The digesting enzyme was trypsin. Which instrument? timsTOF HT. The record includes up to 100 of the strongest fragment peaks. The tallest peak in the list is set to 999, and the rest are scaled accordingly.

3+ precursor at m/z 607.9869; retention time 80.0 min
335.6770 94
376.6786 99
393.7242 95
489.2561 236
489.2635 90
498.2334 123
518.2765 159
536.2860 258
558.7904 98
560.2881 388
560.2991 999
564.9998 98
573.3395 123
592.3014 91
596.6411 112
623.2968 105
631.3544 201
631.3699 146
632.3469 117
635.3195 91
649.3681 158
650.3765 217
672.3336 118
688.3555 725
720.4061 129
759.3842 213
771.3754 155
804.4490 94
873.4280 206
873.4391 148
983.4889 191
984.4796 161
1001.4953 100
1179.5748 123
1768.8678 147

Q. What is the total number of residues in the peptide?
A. 15 amino acid residues.

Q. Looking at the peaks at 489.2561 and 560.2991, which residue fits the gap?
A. Taking the difference yields 71.0430, in agreement with alanine (A), residue mass 71.0371.

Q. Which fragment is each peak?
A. 489.2561 is y3; 560.2991 is y4; 688.3555 is y5; 759.3842 is y6; 873.4280 is y7; 1001.4953 is y8; 536.2860 is b4; 649.3681 is b5; 720.4061 is b6; 984.4796 is y8-NH3; 635.3195 is y11-NH3^2+; 518.2765 is b4-H2O; 631.3544 is b5-H2O; 632.3469 is b5-NH3

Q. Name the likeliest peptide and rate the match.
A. QLFFIATQNAQAWQR
Assignment confidence: very strong, 99%
Not ruled out: nothing close

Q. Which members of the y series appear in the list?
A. y3, y4, y5, y6, y7 and y8.

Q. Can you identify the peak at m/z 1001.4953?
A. mz=1001.4953; ion=y8; description=the last 8 residues (QNAQAWQR), charge 1+

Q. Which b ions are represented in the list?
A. b4, b5 and b6.